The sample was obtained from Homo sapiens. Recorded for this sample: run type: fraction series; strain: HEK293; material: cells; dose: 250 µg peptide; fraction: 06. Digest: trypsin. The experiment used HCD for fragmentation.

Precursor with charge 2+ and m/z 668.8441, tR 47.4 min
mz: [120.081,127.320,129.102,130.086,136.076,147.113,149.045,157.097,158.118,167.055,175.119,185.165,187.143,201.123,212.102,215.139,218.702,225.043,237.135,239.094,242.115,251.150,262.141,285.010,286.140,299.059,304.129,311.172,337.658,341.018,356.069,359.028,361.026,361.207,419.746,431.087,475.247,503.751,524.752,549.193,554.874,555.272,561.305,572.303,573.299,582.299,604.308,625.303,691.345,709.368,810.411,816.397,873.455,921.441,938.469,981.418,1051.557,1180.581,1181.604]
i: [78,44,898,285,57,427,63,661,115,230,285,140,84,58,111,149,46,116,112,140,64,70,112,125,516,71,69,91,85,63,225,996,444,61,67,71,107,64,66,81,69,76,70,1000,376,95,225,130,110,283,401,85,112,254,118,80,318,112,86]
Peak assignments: 147.11 y1 +K, 262.14 y2 +D, 361.21 y3 +V, 475.25 y4 +N, 572.30 y5 +P, 709.37 y6 +H, 810.41 y7 +T, 938.47 y8 +Q, 1051.56 y9 +L, 1180.58 y10 +Q[+0.9840], 157.10 b2 +GV, 286.14 b3 +Q[+0.9840], 130.09 y1-NH3, 555.27 y5-NH3, 691.35 y6-H2O, 921.44 y8-NH3, 129.10 a2, 212.10 internal PN, 311.17 internal PNV
Interpretation: GVQ[+0.9840]LQTHPNVDK (confidence 0.99)
Error: -3.5 ppm
Backbone bonds with an ion: 10 of 11
Protein match: Coatomer subunit delta (ARCN1, P48444)
Protein's organism: Homo sapiens
Measured neutral mass: 1335.674 Da